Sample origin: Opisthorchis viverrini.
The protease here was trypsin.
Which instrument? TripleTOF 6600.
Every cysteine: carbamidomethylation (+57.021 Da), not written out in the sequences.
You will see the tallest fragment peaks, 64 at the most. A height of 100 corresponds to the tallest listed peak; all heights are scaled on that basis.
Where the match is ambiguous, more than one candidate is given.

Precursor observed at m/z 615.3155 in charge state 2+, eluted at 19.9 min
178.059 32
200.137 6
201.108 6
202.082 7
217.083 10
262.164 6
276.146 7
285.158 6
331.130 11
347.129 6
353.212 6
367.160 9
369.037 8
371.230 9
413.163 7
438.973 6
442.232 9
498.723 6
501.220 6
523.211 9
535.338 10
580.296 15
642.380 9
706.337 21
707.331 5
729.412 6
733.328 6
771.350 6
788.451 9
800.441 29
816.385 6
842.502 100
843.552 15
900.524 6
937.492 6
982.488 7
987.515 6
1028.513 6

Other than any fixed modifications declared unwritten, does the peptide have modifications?
No modification to report.

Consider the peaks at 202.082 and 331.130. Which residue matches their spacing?
With a residue mass of 129.043, glutamate (E) matches the gap of 129.048.

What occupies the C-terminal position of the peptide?
K, that is, lysine.

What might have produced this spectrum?
SNEVASPMPIGK
Match confidence: 0.99

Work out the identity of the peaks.
- y8, 800.441
- b3, 331.130
- y6, 642.380
- b2, 202.082
- b4-NH3, 413.163
- y10, 1028.513
- y7, 729.412
- b8, 816.385
- b5, 501.220

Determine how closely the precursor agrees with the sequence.
We calculate m/z 615.3134, so the error is +3.5 ppm.

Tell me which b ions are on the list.
b2, b3, b5 and b8.